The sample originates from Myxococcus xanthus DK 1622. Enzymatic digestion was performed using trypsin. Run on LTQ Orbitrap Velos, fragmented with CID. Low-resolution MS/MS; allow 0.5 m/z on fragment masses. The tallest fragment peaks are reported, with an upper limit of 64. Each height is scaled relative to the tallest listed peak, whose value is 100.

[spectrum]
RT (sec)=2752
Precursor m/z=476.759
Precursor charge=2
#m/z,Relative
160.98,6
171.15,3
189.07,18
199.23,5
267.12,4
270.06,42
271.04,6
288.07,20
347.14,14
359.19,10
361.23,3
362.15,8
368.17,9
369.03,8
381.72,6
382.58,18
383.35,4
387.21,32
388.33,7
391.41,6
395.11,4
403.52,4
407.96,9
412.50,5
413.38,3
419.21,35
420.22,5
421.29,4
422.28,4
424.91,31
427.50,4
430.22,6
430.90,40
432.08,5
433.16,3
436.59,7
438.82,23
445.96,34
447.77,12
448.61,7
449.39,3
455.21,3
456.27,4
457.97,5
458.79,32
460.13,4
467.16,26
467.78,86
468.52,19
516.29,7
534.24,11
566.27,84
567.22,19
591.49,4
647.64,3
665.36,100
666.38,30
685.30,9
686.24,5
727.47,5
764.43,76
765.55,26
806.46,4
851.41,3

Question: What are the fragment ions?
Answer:
- 362.15: y4
- 419.21: y5 +G
- 566.27: y6 +F
- 665.36: y7 +V
- 764.43: y8 +V
- 382.58: y8++
- 851.41: y9 +S
- 189.07: b2 +TS
- 288.07: b3 +V
- 387.21: b4 +V
- 534.24: b5 +F
- 806.46: b9
- 171.15: b2-H2O
- 270.06: b3-H2O
- 516.29: b5-H2O
- 160.98: a2
- 359.19: a4
- 467.78: parent-H2O++
- 468.52: parent-NH3++
- 388.33: b4 isotope
- 420.22: y5 isotope
- 567.22: y6 isotope
- 666.38: y7 isotope
- 765.55: y8 isotope

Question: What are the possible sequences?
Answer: TSVVFGSGAK (99%)

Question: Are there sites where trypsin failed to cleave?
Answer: None.

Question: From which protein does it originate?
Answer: FAD/NAD(P)-binding domain-containing protein (MXAN_0181, Q1DFV9), residues 227 to 236.

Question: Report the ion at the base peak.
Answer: The identity of the m/z 665.36 peak is y7: the last 7 residues (VFGSGAK), charge 1+.

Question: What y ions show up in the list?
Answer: y4, y5, y6, y7, y8 and y9.